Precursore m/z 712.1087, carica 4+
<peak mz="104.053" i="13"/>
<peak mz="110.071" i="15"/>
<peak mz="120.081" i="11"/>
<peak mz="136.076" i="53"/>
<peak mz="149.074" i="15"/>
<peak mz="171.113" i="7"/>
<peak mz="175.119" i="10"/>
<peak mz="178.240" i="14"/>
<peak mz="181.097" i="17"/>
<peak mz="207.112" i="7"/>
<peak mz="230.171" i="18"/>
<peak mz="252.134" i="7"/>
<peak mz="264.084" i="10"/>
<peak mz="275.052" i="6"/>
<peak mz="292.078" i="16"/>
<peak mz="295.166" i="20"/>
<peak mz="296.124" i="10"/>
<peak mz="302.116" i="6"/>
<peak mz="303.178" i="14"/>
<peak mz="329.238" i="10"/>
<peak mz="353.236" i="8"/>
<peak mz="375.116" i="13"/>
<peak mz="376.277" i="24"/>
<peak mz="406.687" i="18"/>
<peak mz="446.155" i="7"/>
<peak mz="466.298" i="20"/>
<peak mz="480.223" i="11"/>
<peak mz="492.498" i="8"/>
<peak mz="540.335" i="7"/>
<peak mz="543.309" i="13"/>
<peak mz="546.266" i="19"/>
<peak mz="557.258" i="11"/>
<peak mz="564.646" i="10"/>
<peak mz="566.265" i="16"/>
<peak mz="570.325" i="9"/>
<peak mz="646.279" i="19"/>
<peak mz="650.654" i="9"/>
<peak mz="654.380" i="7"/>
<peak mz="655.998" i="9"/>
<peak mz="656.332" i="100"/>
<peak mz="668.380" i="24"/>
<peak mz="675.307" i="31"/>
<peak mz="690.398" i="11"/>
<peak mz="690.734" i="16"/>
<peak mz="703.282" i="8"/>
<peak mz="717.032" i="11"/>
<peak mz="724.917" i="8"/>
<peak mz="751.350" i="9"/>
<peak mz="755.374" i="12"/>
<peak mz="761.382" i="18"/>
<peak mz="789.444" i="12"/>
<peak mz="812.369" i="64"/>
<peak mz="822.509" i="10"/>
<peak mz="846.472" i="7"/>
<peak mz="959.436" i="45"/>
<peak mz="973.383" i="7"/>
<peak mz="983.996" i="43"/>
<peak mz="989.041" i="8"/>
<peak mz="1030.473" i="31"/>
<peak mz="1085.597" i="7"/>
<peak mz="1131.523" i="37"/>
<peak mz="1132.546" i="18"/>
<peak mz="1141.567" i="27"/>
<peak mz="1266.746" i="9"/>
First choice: (tmt)-VHPGIQSHIHIENC(cam)DLSDPTAYL 90%
Modified residues: a TMT 6/10/11-plex tag on the N-terminus and carbamidomethylation on C14; Molecular formula: C122[13C]4H194N33[15N]O39S; Theoretical neutral mass: 2844.4068 Da; Precursor mass error: -0.4 ppm; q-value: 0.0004; From protein: M23ase beta-sheet core domain-containing protein (LECT2, A0ABI7Y7B8); Protein's organism: Felis catus; Residues the ladder does not order: P3-H8, I9-H10, C14-D15, L16-D18, P19-A21, Y22-L23
Annotated peaks: 110.07 (imm. H); 136.08 (imm. Y); 230.17 (tag ion); 295.17 (y2); 329.24 (b1); 466.30 (b2); 543.31 (b8++); 564.65 (b13+++); 656.33 (b15+++); 668.38 (b10++); 724.92 (b11++); 761.38 (b18+++); 789.44 (b12++); 846.47 (b13++); 984.00 (b15++); 1141.57 (b18++)

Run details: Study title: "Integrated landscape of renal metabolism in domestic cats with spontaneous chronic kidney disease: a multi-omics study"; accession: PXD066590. Sample from Felis catus. Sample conditions: material: kidney medulla. The enzyme used for digestion was trypsin. Recorded on Orbitrap Fusion Lumos.